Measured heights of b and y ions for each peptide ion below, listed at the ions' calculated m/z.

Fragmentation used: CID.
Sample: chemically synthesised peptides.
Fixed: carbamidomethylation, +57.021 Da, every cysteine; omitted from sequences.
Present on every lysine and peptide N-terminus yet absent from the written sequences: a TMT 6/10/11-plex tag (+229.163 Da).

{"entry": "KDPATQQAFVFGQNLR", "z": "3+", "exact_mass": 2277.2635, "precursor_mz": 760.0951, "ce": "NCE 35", "masses": [294.167, 351.731, 400.258, 402.246, 417.235, 435.776, 486.300, 526.288, 530.305, 550.329, 587.428, 590.317, 614.359, 649.877, 702.455, 704.870, 723.411, 734.394, 740.389, 772.945, 788.915, 833.463, 846.429, 870.545, 874.990, 939.020, 971.593, 980.531, 996.041, 1051.568, 1052.583, 1099.651, 1179.627, 1307.686, 1408.733, 1576.823, 1691.952], "heights": [2, 100, 3, 3, 1, 5, 3, 2, 5, 17, 22, 2, 44, 51, 21, 2, 38, 37, 15, 29, 2, 24, 11, 2, 5, 3, 2, 32, 6, 27, 17, 4, 12, 4, 3, 39, 1], "label": ["y(5)++", "b(2)++", "b(3)++", "y(3)", "y(7)++", "b(4)++", "b(5)++", "y(9)++", "y(4)", "b(6)++", "b(1)", "y(10)++", "b(7)++", "b(8)++", "b(2)", "y(12)++", "b(9)++", "y(6)", "y(13)++", "b(10)++", "y(14)++", "y(7)", "y(15)++", "b(4)", "b(12)++", "b(13)++", "b(5)", "y(8)", "b(14)++", "y(9)", "b(15)++", "b(6)", "y(10)", "y(11)", "y(12)", "y(14)", "b(11)"]}

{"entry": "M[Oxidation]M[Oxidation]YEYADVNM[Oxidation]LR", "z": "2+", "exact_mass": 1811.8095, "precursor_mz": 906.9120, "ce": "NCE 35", "masses": [377.206, 524.241, 549.281, 648.350, 687.304, 763.377, 816.347, 834.414, 979.410, 997.477, 1050.447, 1126.520, 1165.474, 1264.543, 1289.583, 1378.586, 1436.618, 1638.705], "heights": [7, 4, 2, 100, 4, 20, 15, 41, 7, 20, 7, 7, 87, 11, 7, 2, 4, 4], "label": ["b(1)", "b(2)", "y(4)", "y(5)", "b(3)", "y(6)", "b(4)", "y(7)", "b(5)", "y(8)", "b(6)", "y(9)", "b(7)", "b(8)", "y(10)", "b(9)", "y(11)", "b(11)"]}

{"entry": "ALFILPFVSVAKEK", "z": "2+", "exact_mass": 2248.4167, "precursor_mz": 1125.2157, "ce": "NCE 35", "masses": [376.276, 414.291, 505.318, 561.360, 674.444, 731.955, 787.528, 788.497, 845.039, 862.576, 873.060, 884.581, 918.574, 933.613, 937.581, 975.116, 1031.649, 1032.682, 1130.718, 1217.750, 1218.782, 1365.851, 1387.855, 1462.903, 1575.987, 1689.072, 1745.113, 1836.140, 1874.156, 1949.224], "heights": [3, 16, 2, 42, 50, 7, 51, 22, 1, 8, 2, 1, 3, 13, 5, 4, 5, 7, 2, 2, 7, 4, 2, 100, 24, 8, 2, 6, 2, 2], "label": ["y(1)", "b(2)", "y(2)", "b(3)", "b(4)", "y(9)++", "b(5)", "y(10)++", "y(11)++", "y(3)", "b(12)++", "b(6)", "y(12)++", "y(4)", "b(13)++", "y(13)++", "b(7)", "y(5)", "b(8)", "b(9)", "y(7)", "y(8)", "b(11)", "y(9)", "y(10)", "y(11)", "b(12)", "y(12)", "b(13)", "y(13)"]}

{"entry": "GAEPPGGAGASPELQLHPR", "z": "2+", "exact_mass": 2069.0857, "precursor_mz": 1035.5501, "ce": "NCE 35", "masses": [358.229, 409.231, 487.271, 522.315, 584.324, 650.373, 695.365, 738.398, 743.892, 763.457, 792.418, 795.420, 856.939, 866.457, 892.500, 899.968, 923.478, 948.494, 989.553, 994.516, 1076.585, 1081.548, 1147.622, 1204.643, 1275.680, 1307.643, 1332.702, 1389.723, 1420.727, 1486.776, 1548.786, 1583.829, 1661.870, 1712.871, 1783.909, 1798.929, 1895.981], "heights": [12, 4, 70, 3, 9, 5, 1, 5, 8, 21, 88, 5, 2, 8, 2, 3, 5, 2, 27, 13, 17, 14, 6, 15, 6, 10, 8, 16, 3, 18, 5, 100, 6, 4, 2, 8, 2], "label": ["b(2)", "y(3)", "b(3)", "y(4)", "b(4)", "y(5)", "y(14)++", "b(6)", "y(15)++", "y(6)", "y(16)++", "b(7)", "y(17)++", "b(8)", "y(7)", "b(17)++", "b(9)", "b(18)++", "y(8)", "b(10)", "y(9)", "b(11)", "y(10)", "y(11)", "y(12)", "b(13)", "y(13)", "y(14)", "b(14)", "y(15)", "b(15)", "y(16)", "b(16)", "y(17)", "y(18)", "b(17)", "b(18)"]}

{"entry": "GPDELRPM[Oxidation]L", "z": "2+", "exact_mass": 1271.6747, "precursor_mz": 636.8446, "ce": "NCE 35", "masses": [279.137, 287.192, 376.190, 449.253, 497.780, 499.271, 532.291, 571.297, 645.375, 741.398, 774.418, 889.445, 897.499, 986.498], "heights": [1, 7, 15, 42, 6, 100, 4, 14, 34, 6, 58, 1, 10, 7], "label": ["y(2)", "b(1)", "y(3)", "b(6)++", "b(7)++", "b(3)", "y(4)", "b(8)++", "y(5)", "b(5)", "y(6)", "y(7)", "b(6)", "y(8)"]}

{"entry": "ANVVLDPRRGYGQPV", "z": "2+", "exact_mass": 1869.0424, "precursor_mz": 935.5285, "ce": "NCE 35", "masses": [415.250, 514.319, 515.283, 613.387, 726.471, 776.405, 828.463, 841.498, 876.989, 1029.559], "heights": [3, 5, 4, 7, 4, 3, 5, 100, 1, 87], "label": ["b(2)", "b(3)", "y(9)++", "b(4)", "b(5)", "y(7)", "b(13)++", "b(6)", "b(14)++", "y(9)"]}

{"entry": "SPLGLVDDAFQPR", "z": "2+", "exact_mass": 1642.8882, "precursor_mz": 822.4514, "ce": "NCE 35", "masses": [272.172, 317.202, 400.230, 527.339, 547.299, 584.361, 618.336, 664.354, 697.445, 733.363, 796.513, 848.390, 911.540, 947.458, 1026.567, 1060.542, 1097.604, 1117.564, 1230.648, 1244.672, 1327.700, 1372.731, 1469.784], "heights": [4, 19, 2, 8, 3, 9, 100, 5, 16, 60, 9, 11, 46, 11, 72, 5, 6, 16, 3, 6, 53, 12, 2], "label": ["y(2)", "b(1)", "y(3)", "b(3)", "y(4)", "b(4)", "y(5)", "y(12)++", "b(5)", "y(6)", "b(6)", "y(7)", "b(7)", "y(8)", "b(8)", "y(9)", "b(9)", "y(10)", "y(11)", "b(10)", "y(12)", "b(11)", "b(12)"]}